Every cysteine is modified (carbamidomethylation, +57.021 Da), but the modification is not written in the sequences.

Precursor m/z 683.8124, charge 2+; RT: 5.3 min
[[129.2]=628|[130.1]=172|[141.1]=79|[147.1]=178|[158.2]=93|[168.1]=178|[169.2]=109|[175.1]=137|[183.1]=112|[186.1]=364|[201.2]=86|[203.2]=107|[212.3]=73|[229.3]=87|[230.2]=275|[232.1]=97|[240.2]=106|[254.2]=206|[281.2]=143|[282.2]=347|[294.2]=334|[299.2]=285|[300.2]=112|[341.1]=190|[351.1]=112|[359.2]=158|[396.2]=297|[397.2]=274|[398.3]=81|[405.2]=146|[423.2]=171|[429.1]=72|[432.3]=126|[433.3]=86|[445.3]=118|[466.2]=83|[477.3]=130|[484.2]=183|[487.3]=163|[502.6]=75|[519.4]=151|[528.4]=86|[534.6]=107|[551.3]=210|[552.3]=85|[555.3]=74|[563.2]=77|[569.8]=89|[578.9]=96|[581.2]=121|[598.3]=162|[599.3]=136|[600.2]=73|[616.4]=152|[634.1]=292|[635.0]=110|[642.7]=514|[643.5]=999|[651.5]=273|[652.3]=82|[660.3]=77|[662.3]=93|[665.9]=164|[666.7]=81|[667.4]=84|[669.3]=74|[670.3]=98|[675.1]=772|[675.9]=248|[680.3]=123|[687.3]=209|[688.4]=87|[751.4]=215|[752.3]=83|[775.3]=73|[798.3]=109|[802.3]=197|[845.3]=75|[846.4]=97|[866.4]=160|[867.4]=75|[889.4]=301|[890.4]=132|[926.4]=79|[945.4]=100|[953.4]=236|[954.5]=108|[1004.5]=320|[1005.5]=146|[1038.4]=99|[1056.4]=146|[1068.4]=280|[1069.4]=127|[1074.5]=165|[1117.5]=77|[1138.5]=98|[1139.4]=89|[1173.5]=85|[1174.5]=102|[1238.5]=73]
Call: QGLDSDAEKEM[Oxidation]K
Confidence in the match: 99%
Lower-ranked matches: none found
Formula: C54H91N15O24S
Theoretical neutral mass: 1365.6082 Da
Precursor error: +1.5 ppm
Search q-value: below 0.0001
Organism: Escherichia coli
Order not shown by the fragments: none
Identified fragments:
129.2 y1-18
147.1 y1
158.2 a2
168.1 b2-18
186.1 b2
281.2 b3-18
282.2 b3-17
294.2 y2
299.2 b3
396.2 b4-18
423.2 y3
477.3 y8(2+)
484.2 b5-17
551.3 y4
552.3 y4 M+1
598.3 b6-18
616.4 b6
662.3 y5-18
669.3 b7-18
670.3 b7-17
675.1 precursor-18(2+)
680.3 y5
687.3 b7
688.4 b7 M+1
751.4 y6
752.3 y6 M+1
798.3 b8-18
866.4 y7
867.4 y7 M+1
926.4 b9-18
953.4 y8
954.5 y8 M+1
1056.4 b10-17
1068.4 y9
1069.4 y9 M+1
1238.5 y11

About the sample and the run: Material from Escherichia coli was analysed. Sample conditions: material: cell pellet; medium: Mueller-Hinton II broth; time: overnight culture. Peptides were produced with trypsin as the protease. Spectra were acquired by HCD fragmentation; the instrument was Orbitrap Fusion Lumos. Fragment m/z values are accurate only to about 0.5.